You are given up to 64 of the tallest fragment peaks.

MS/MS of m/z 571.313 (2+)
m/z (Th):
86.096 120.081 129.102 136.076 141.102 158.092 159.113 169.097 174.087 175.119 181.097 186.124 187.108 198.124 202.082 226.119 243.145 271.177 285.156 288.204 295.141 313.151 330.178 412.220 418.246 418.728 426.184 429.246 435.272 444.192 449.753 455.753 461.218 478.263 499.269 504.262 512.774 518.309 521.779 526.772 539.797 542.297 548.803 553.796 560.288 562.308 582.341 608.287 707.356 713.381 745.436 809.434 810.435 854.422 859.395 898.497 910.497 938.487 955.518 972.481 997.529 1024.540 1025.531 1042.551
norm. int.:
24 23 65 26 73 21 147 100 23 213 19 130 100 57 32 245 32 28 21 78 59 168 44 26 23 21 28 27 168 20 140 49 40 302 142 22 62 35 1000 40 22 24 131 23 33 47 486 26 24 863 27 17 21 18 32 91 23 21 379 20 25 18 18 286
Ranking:
- VSGK(+57.02)MFFLR: 90%
Calculated mass: 1140.6114 Da | Backbone bonds with an ion: 8 of 8 | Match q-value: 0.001 | Observed mass: 1140.611 Da | Order taken from the database: none
Assignments:
- 521.779: y8^2
- 713.381: y5
- 582.341: y4
- 955.518: y7
- 478.263: y7^2
- 1042.551: y8
- 226.119: b3-H2O
- 175.119: y1
- 435.272: y3
- 159.113: a2
- 449.753: y6^2
- 169.097: b2-H2O
- 187.108: b2
- 898.497: y6
- 288.204: y2
- 512.774: y8-H2O^2
- 562.308: precursor-H2O^2
- 330.178: int. SGK(+57.02)
- 461.218: int. SGK(+57.02)M
- 560.288: b5
- 243.145: int. GK(+57.02)
- 271.177: y2-NH3
- 426.184: int. MFF
- 429.246: b4
- 412.220: b4-NH3
- 707.356: b6
- 86.096: L/I immonium
- 120.081: F immonium
- 418.246: y3-NH3
- 938.487: y7-NH3
- 158.092: y1-NH3
- 1025.531: y8-NH3
- 1024.540: y8-H2O
- 854.422: b7

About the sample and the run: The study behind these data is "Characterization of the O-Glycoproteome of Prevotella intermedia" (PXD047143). Species: Prevotella intermedia ATCC 25611 = DSM 20706. Sample details: strain: ATCC 25611. Proteolysis: trypsin. MS/MS acquired on Orbitrap Fusion Lumos.